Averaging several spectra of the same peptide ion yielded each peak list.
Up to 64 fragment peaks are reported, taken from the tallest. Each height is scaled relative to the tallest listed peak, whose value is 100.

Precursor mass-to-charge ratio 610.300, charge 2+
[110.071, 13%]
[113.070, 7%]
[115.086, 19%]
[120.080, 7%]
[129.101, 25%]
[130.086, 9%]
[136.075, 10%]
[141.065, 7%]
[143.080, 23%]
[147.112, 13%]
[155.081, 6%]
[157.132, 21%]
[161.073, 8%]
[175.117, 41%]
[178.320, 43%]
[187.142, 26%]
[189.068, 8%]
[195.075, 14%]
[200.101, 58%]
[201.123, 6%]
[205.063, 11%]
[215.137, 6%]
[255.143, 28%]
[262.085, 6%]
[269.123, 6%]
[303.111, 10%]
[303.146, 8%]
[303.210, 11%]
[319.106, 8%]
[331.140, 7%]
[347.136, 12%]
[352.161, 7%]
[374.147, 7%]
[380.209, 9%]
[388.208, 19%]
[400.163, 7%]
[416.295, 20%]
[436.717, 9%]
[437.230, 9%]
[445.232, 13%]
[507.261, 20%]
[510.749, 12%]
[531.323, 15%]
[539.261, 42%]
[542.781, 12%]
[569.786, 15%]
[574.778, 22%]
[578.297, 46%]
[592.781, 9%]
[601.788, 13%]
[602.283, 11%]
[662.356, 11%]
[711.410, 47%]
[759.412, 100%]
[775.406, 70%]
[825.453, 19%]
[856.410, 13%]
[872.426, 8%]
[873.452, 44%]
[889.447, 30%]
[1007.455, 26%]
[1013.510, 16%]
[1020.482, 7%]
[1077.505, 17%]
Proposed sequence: AAGM(ox)NPMDLKR
Match confidence: medium
Alternatives: AAGMNPM(ox)DLKR (very low)
Protein: Chaperonin GroEL (groEL, P0A6F5); Residues: 108-118; Species: Escherichia coli
Fragment annotation (top candidate): 175.12 y1 +R | 303.21 y2 +K | 416.30 y3 +L | 531.32 y4 +D | 662.36 y5 +M | 759.41 y6 +P | 380.21 y6++ | 873.45 y7 +N | 437.23 y7++ | 1020.48 y8 +M(ox) | 510.75 y8++ | 1077.51 y9 +G | 539.26 y9++ | 574.78 y10++ +A | 143.08 b2 +AA | 200.10 b3 +G | 347.14 b4 +M(ox) | 1013.51 y9-CH4SO | 507.26 y9-CH4SO++ | 542.78 y10-CH4SO++ | 115.09 a2 | 578.30 parent-CH4SO++ | 601.79 parent-NH3++ | 205.06 int GM(ox) | 262.09 int M(ox)N | 319.11 int GM(ox)N | 602.28 parent-NH3++ isotope

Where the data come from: Source species: Escherichia coli. Fragmentation | HCD.